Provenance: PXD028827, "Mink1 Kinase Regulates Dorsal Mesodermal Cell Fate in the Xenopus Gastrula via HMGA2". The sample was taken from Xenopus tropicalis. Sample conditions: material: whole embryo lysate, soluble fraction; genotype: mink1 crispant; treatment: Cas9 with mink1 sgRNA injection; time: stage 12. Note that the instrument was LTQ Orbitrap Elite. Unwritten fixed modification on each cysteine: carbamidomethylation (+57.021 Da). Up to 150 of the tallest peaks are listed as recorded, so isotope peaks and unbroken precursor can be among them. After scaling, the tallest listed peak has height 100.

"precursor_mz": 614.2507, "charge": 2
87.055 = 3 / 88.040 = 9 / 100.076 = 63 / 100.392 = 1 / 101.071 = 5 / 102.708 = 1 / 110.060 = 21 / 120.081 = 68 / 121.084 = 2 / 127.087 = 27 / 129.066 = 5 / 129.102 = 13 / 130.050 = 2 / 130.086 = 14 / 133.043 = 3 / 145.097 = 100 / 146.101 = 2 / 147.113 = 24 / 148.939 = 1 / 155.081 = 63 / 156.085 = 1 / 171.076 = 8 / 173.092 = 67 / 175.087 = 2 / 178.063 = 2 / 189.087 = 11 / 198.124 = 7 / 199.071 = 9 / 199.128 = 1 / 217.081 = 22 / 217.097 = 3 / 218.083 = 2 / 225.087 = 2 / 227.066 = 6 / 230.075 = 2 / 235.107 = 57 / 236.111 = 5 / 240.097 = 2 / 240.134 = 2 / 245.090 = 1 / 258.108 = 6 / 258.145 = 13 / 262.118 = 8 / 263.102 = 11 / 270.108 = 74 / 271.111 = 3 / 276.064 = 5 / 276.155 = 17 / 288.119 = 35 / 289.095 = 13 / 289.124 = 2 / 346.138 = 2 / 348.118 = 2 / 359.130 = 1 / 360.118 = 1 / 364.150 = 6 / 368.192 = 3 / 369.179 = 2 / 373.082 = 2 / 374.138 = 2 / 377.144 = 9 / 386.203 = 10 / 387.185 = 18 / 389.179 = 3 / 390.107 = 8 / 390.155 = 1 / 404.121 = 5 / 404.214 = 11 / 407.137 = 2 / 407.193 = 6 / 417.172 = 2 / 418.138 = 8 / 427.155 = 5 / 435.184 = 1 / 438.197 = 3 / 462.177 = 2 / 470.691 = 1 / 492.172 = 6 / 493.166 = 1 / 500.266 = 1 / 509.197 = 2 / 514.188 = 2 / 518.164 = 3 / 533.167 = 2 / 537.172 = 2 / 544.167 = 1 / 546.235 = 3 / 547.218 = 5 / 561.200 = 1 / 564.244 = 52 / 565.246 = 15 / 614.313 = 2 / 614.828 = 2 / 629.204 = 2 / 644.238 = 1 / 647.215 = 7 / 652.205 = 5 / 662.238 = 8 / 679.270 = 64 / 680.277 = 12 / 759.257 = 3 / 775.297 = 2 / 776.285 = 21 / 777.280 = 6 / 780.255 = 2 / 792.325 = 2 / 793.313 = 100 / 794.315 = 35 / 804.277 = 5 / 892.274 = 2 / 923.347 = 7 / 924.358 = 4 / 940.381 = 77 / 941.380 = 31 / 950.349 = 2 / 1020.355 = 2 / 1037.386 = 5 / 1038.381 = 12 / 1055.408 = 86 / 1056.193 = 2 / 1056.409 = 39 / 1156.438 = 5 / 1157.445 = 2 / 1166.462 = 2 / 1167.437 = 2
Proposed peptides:
  ATDFNN[+0.9840]CQEK (confident, 99%)
Modified residues: deamidation on N6; Elemental formula: C49H74N14O21S; Precursor mass error: -0.4 ppm; Matched intensity: 85%; Bond coverage: 8 of 9
Identified fragments:
- 87.06: imm(N)
- 88.04: imm(D)
- 101.07: imm(Q)
- 120.08: imm(F)
- 121.08: imm(F) isotope
- 129.10: y1-H2O
- 130.09: y1-NH3
- 133.04: imm(C(cam))
- 145.10: a2
- 146.10: a2 isotope
- 147.11: y1
- 155.08: b2-H2O
- 156.09: b2-H2O isotope
- 173.09: b2
- 189.09: internal TD-CO
- 199.07: internal TD-H2O
- 217.08: internal TD
- 218.08: internal TD isotope
- 230.08: internal NN[+0.9840]
- 235.11: internal DF-CO
- 236.11: internal DF-CO isotope
- 240.10: internal QE-H2O
- 258.11: internal QE
- 258.15: y2-H2O
- 262.12: internal FN
- 263.10: internal DF
- 270.11: b3-H2O
- 271.11: b3-H2O isotope
- 276.06: internal N[+0.9840]C
- 276.16: y2
- 288.12: b3
- 289.10: internal CQ
- 289.12: b3 isotope
- 346.14: internal TDF-H2O
- 364.15: internal TDF
- 377.14: internal DFN
- 386.20: y3-H2O
- 387.19: y3-NH3
- 390.11: internal NN[+0.9840]C
- 404.12: internal N[+0.9840]CQ
- 404.21: y3
- 407.19: a4
- 417.17: b4-H2O
- 418.14: internal CQE
- 435.18: b4
- 462.18: y7-NH3++
- 470.69: y7++
- 492.17: internal DFNN[+0.9840]
- 518.16: internal NN[+0.9840]CQ
- 533.17: internal N[+0.9840]CQE
- 537.17: internal FNN[+0.9840]C
- 546.24: y4-H2O
- 547.22: y4-NH3
- 564.24: y4
- 565.25: y4 isotope
- 662.24: y5-NH3
- 679.27: y5
- 680.28: y5 isotope
- 775.30: y6-H2O
- 776.29: y6-NH3
- 777.28: y6-NH3 isotope
- 793.31: y6
- 794.32: y6 isotope
- 923.35: y7-NH3
- 924.36: y7-NH3 isotope
- 940.38: y7
- 941.38: y7 isotope
- 1038.38: y8-NH3
- 1055.41: y8
- 1056.41: y8 isotope